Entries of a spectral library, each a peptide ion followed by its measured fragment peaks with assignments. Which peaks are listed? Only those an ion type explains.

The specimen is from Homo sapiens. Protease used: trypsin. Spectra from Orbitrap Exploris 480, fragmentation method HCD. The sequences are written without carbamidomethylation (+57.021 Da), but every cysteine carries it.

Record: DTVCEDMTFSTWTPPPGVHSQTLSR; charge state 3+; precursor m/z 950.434
133.043 Th / 4 = imm. C(cam)
159.091 Th / 5 = imm. W
175.119 Th / 4 = y1
189.087 Th / 4 = a2
195.112 Th / 2 = internal-PP
199.071 Th / 7 = b2-H2O
199.107 Th / 1 = internal-TP
217.082 Th / 10 = b2
260.106 Th / 2 = internal-VC
262.151 Th / 1 = y2
288.132 Th / 2 = internal-TW
290.082 Th / 3 = internal-CE
298.140 Th / 17 = b3-H2O
316.151 Th / 4 = b3
405.107 Th / 9 = internal-CED
448.254 Th / 2 = internal-PPPGV
476.176 Th / 3 = b4
504.176 Th / 2 = internal-VCED
536.147 Th / 2 = internal-CEDM
541.292 Th / 11 = y10²⁺
587.213 Th / 1 = b5-H2O
589.817 Th / 32 = y11²⁺
604.338 Th / 1 = y5
638.343 Th / 100 = y12²⁺
679.862 Th / 1 = y13-H2O²⁺
688.868 Th / 12 = y13²⁺
691.377 Th / 3 = y6
702.241 Th / 2 = b6-H2O
720.247 Th / 4 = b6
781.904 Th / 2 = y14²⁺
828.432 Th / 5 = y7
832.431 Th / 2 = y15²⁺
833.276 Th / 1 = b7-H2O
851.295 Th / 2 = b7
875.947 Th / 5 = y16²⁺
876.449 Th / 6 = y16²⁺ iso1
934.332 Th / 4 = b8-H2O
940.473 Th / 1 = y17-H2O²⁺
984.528 Th / 1 = y9
991.498 Th / 2 = y18-NH3²⁺
1000.009 Th / 4 = y18²⁺
1000.508 Th / 6 = y18²⁺ iso1
1065.540 Th / 3 = y19²⁺
1099.422 Th / 2 = b9
1123.041 Th / 4 = y20²⁺
1168.432 Th / 1 = b10-H2O
1178.628 Th / 16 = y11
1179.041 Th / 1 = y21-NH3²⁺
1187.563 Th / 4 = y21²⁺
1258.639 Th / 2 = y12-NH3
1259.071 Th / 2 = y22-NH3²⁺
1267.573 Th / 8 = y22²⁺
1275.681 Th / 58 = y12
1317.105 Th / 2 = y23²⁺
1376.730 Th / 8 = y13
1562.814 Th / 2 = y14
Confidence: 0.99

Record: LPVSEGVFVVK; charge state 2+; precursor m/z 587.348
120.081 Th / 15 = imm. F
129.102 Th / 13 = y1-H2O
130.087 Th / 6 = y1-NH3
147.113 Th / 16 = y1
169.134 Th / 34 = internal-PV-CO
183.149 Th / 23 = a2
197.128 Th / 20 = internal-PV
211.144 Th / 24 = b2
246.181 Th / 11 = y2
284.162 Th / 5 = internal-PVS
310.214 Th / 6 = b3
492.318 Th / 9 = y4
521.796 Th / 5 = y10-H2O²⁺
530.804 Th / 100 = y10²⁺
648.410 Th / 10 = y6
777.452 Th / 11 = y7
829.452 Th / 6 = b8
864.483 Th / 95 = y8
963.551 Th / 51 = y9
1060.603 Th / 12 = y10
Confidence: 0.99

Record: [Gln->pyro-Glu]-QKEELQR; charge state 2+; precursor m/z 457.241
158.092 Th / 6 = y1-NH3
175.119 Th / 30 = y1
222.124 Th / 15 = b2-H2O
223.107 Th / 8 = b2-NH3
240.134 Th / 53 = b2
286.148 Th / 10 = y2-NH3
303.178 Th / 38 = y2
351.168 Th / 26 = b3-H2O
369.179 Th / 23 = b3
416.262 Th / 44 = y3
448.236 Th / 35 = precursor-H2O²⁺
448.729 Th / 29 = precursor-NH3²⁺
480.212 Th / 6 = b4-H2O
498.218 Th / 13 = b4
527.295 Th / 6 = y4-H2O
545.304 Th / 54 = y4
611.303 Th / 7 = b5
656.337 Th / 13 = y5-H2O
674.347 Th / 100 = y5
739.366 Th / 5 = b6
Confidence: 0.99

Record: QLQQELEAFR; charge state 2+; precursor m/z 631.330
120.081 Th / 36 = imm. F
175.118 Th / 30 = y1
214.155 Th / 25 = a2
224.139 Th / 12 = b2-H2O
225.123 Th / 33 = b2-NH3
242.150 Th / 17 = b2
322.185 Th / 13 = y2
353.181 Th / 29 = b3-NH3
393.223 Th / 24 = y3
437.723 Th / 10 = y7-H2O²⁺
501.754 Th / 17 = y8-H2O²⁺
522.271 Th / 30 = y4
610.284 Th / 17 = b5-NH3
622.325 Th / 100 = precursor-H2O²⁺
635.349 Th / 37 = y5
746.382 Th / 26 = y6-H2O
764.389 Th / 38 = y6
875.427 Th / 31 = y7-NH3
892.451 Th / 49 = y7
1020.509 Th / 58 = y8
1133.590 Th / 9 = y9
Confidence: 0.99

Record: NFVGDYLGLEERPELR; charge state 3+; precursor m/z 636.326
120.080 Th / 17 = imm. F
136.075 Th / 3 = imm. Y
175.119 Th / 4 = y1
219.149 Th / 4 = internal-FV-CO
234.123 Th / 52 = a2
245.091 Th / 2 = b2-NH3
247.143 Th / 1 = internal-FV
262.117 Th / 24 = b2
288.202 Th / 11 = y2
335.699 Th / 1 = y5²⁺
343.177 Th / 2 = b3-H2O
344.159 Th / 2 = b3-NH3
361.185 Th / 15 = b3
400.225 Th / 3 = y6²⁺
514.299 Th / 3 = y4
549.795 Th / 8 = y9²⁺
606.342 Th / 6 = y10²⁺
630.313 Th / 1 = precursor-H2O³⁺
670.401 Th / 3 = y5
687.871 Th / 26 = y11²⁺
745.386 Th / 9 = y12²⁺
764.897 Th / 2 = y13-H2O²⁺
765.383 Th / 2 = y13-NH3²⁺
773.894 Th / 100 = y13²⁺
792.364 Th / 1 = b7-NH3
799.440 Th / 1 = y6
814.432 Th / 1 = y14-H2O²⁺
814.920 Th / 2 = y14-NH3²⁺
823.428 Th / 83 = y14²⁺
896.968 Th / 2 = y15²⁺
897.465 Th / 2 = y15²⁺ iso1
911.449 Th / 2 = y7-NH3
1081.561 Th / 5 = y9-NH3
Confidence: 0.99

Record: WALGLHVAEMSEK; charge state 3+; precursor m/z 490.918
110.071 Th / 46 = imm. H
129.102 Th / 18 = y1-H2O
130.086 Th / 18 = y1-NH3
147.113 Th / 32 = y1
159.091 Th / 100 = imm. W
230.129 Th / 25 = a2
242.150 Th / 19 = internal-ALG
363.187 Th / 12 = y3
465.720 Th / 46 = y8²⁺
485.241 Th / 63 = precursor-NH3³⁺
494.236 Th / 12 = y4
550.771 Th / 42 = y10²⁺
607.321 Th / 61 = y11²⁺
623.274 Th / 15 = y5
642.830 Th / 74 = y12²⁺
694.305 Th / 69 = y6
793.373 Th / 60 = y7
930.426 Th / 28 = y8
1100.546 Th / 16 = y10
Confidence: 0.99